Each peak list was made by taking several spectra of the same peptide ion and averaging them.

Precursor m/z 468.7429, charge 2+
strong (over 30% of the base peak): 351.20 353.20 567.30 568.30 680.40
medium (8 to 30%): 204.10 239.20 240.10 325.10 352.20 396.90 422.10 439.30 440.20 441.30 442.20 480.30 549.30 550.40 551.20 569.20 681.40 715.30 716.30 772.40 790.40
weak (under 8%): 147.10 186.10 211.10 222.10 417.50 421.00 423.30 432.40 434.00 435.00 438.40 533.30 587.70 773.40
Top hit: QQLSEFGK
ID confidence: 0.99
Molecular formula: C41H65N11O14; Bonds covered: 6 of 7; Protein: NAD-dependent malic enzyme (mae2, P40375); Residues: 138-145
Labelled peaks:
y1 147.10
y2-H2O 186.10
y2 204.10
b2-H2O 239.20
b2-NH3 240.10
y3 351.20
b3-NH3 353.20
b4-H2O 439.30
b4-NH3 440.20
y4 480.30
y5-H2O 549.30
y5 567.30
y5 13C 568.30
y6 680.40
y6 13C 681.40
b6-H2O 715.30
b7-H2O 772.40
b7 790.40

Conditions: The biological source of the sample is Schizosaccharomyces pombe. The spectra were recorded with CID fragmentation. The fragment scans are low resolution (about ±0.5 m/z).